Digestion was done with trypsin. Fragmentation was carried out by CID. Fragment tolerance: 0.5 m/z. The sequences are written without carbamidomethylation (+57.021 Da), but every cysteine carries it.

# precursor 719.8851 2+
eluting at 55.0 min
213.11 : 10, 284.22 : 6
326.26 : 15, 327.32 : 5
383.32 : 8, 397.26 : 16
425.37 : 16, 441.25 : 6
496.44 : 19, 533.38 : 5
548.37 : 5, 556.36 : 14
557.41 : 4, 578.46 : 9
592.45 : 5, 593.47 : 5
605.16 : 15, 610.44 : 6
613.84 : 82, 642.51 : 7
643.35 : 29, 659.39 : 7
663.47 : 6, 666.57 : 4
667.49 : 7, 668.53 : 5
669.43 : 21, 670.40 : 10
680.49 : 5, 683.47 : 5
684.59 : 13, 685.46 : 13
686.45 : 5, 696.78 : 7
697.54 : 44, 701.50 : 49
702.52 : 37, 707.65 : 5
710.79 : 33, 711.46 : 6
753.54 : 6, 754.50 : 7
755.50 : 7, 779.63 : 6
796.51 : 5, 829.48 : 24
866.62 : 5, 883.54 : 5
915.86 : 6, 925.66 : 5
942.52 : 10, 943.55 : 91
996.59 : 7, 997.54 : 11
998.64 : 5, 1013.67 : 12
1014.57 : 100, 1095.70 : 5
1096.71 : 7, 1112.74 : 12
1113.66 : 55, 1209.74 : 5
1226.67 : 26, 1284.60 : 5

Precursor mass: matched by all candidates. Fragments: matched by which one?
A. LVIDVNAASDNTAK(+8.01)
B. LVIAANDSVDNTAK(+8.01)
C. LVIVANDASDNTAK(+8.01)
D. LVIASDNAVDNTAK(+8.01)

C, peptide LVIVANDASDNTAK(+8.01).

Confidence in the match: 99%
Annotated peaks: 213.11 -> b(2); 326.26 -> b(3); 327.32 -> y(3); 397.26 -> a(4); 425.37 -> b(4); 441.25 -> y(4); 496.44 -> b(5); 556.36 -> y(5); 592.45 -> b(6)-18; 593.47 -> b(6)-17; 610.44 -> b(6); 613.84 -> y(12)^2; 643.35 -> y(6); 663.47 -> y(13)^2; 710.79 -> p-18^2; 779.63 -> b(8)-17; 796.51 -> b(8); 829.48 -> y(8); 866.62 -> b(9)-17; 883.54 -> b(9); 943.55 -> y(9); 996.59 -> y(10)-18; 997.54 -> y(10)-17; 998.64 -> b(10); 1014.57 -> y(10); 1112.74 -> b(11); 1113.66 -> y(11); 1209.74 -> y(12)-17; 1226.67 -> y(12); 1284.60 -> b(13)